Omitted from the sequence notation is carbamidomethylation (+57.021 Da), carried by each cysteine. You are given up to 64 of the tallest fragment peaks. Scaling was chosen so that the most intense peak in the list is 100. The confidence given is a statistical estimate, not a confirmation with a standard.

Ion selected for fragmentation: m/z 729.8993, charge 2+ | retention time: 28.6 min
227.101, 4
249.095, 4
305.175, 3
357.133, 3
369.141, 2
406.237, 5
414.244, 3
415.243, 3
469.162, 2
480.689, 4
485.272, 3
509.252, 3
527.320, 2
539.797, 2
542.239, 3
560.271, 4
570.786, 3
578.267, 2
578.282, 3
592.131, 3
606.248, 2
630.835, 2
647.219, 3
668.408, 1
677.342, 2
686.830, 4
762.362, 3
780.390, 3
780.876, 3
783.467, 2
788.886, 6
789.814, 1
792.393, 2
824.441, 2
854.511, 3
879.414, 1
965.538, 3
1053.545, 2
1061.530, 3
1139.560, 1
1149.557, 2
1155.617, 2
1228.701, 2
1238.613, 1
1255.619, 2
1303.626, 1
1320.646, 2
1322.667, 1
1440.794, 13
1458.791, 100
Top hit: RELGVINVGDTTGK 90%
Mods: none | Theoretical neutral mass: 1457.7838 Da | Precursor mass error: +0.2 ppm | Share of listed intensity explained: 50% | Cleavages seen: 4 of 13 | Organism: Caulobacter vibrioides | Order not shown by the fragments: R1-I6, G9-D10, T11-K14
Peaks accounted for: 406.237 y4; 578.282 y6; 677.342 y7; 668.408 b6; 560.271 y6-18; 1155.617 y12-18; 1238.613 b12-17; 1458.791 p

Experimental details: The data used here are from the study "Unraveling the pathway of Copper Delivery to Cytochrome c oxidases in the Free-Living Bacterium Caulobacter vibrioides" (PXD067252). Species: Caulobacter vibrioides NA1000. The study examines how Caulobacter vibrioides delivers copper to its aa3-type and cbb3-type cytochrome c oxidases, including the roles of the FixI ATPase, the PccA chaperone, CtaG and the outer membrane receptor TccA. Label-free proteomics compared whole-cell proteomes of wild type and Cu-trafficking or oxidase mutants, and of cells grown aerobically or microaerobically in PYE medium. Conditions of this sample: strain: NA1000; material: whole cells. The peptides come from proteins digested with trypsin. The measurements were made on timsTOF Pro.